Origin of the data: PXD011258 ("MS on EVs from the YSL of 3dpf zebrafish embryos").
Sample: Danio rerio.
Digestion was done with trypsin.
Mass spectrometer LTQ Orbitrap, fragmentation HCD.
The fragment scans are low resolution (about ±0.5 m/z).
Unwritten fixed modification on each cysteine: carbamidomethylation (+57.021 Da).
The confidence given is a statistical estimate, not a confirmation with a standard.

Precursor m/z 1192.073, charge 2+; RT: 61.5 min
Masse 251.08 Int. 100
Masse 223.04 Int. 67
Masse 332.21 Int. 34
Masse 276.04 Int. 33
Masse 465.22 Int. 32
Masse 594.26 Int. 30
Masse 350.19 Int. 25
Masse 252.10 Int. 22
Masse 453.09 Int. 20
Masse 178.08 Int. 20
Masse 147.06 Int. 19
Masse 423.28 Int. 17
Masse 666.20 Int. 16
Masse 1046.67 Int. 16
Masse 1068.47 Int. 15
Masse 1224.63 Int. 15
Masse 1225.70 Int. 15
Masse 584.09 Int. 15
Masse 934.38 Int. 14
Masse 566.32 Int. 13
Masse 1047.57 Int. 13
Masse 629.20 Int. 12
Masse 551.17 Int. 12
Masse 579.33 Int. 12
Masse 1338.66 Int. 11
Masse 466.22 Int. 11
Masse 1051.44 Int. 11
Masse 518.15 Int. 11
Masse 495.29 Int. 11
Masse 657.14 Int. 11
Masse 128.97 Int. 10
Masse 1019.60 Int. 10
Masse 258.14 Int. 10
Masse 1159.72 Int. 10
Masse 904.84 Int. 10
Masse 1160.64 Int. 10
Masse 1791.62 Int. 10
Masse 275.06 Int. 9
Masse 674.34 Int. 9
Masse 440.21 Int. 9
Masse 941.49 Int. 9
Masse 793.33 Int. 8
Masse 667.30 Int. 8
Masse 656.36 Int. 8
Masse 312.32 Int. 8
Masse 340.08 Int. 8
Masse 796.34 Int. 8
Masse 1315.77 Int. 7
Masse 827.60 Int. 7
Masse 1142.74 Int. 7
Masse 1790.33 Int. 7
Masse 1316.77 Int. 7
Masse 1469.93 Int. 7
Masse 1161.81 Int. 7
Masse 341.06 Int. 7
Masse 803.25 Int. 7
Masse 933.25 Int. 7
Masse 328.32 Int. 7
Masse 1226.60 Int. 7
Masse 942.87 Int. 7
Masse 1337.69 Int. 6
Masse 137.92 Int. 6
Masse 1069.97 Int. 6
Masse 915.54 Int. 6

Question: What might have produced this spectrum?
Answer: HLVDEPQNLIK[+27.9949]QNCDQFEK (fairly confident)

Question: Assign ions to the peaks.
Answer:
- y1-H2O, 128.97
- y1, 147.06
- a2, 223.04
- b2, 251.08
- y2-H2O, 258.14
- y2, 276.04
- b3-H2O, 332.21
- b3, 350.19
- y3, 423.28
- b4, 465.22
- b4 isotope, 466.22
- y4, 551.17
- a5, 566.32
- b5, 594.26
- y5, 666.20
- y5 isotope, 667.30
- b8-H2O, 915.54
- b8, 933.25
- b9, 1046.67
- b9 isotope, 1047.57
- y8-NH3, 1051.44
- y8, 1068.47
- b10-NH3, 1142.74
- b10, 1159.72
- y9, 1224.63
- b11, 1315.77
- b11 isotope, 1316.77
- y10, 1337.69